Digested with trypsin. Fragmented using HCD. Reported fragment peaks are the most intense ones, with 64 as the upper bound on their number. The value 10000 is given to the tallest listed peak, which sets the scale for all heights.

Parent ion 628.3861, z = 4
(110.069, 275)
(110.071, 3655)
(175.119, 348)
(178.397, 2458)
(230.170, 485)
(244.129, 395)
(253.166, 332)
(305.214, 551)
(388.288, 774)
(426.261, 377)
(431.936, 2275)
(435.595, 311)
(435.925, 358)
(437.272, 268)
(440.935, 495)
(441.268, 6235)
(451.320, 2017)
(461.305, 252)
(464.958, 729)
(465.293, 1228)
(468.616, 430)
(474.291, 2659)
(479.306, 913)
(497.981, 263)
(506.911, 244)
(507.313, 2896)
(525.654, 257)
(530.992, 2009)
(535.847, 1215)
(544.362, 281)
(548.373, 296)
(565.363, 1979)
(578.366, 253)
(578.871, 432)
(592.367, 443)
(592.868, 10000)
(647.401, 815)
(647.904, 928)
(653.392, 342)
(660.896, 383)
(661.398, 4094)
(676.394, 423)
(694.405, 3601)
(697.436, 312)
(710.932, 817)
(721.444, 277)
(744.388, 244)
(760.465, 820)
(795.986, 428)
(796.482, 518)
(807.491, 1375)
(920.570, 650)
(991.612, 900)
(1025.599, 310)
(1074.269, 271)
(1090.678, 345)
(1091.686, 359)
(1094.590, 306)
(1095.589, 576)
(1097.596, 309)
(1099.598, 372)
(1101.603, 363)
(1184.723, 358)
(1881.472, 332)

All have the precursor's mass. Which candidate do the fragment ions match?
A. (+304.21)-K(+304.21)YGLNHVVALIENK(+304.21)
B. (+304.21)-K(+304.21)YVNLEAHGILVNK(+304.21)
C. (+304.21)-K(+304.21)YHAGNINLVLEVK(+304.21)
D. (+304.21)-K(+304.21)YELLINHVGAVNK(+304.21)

(+304.21)-K(+304.21)YGLNHVVALIENK(+304.21), option A. Matched b and y fragment ions: 19 for A, 3 for B, 1 for C and 2 for D.

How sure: confident, 99%
Fragment assignments: [(592.868, "b5 2+"), (441.268, "b6 3+"), (661.398, "b6 2+"), (110.071, "Imm-H"), (694.405, "y3"), (507.313, "b8 3+"), (474.291, "b7 3+"), (451.320, "y1"), (530.992, "b9 3+"), (565.363, "y2"), (807.491, "y4"), (535.847, "b4 2+"), (479.306, "b3 2+"), (991.612, "y6"), (760.465, "b8 2+"), (710.932, "b7 2+"), (920.570, "y5"), (305.214, "cleaved tag"), (796.482, "b9 2+ 13C"), (795.986, "b9 2+"), (676.394, "y3-H2O"), (1091.686, "y7 13C"), (1184.723, "b5"), (1090.678, "y7")]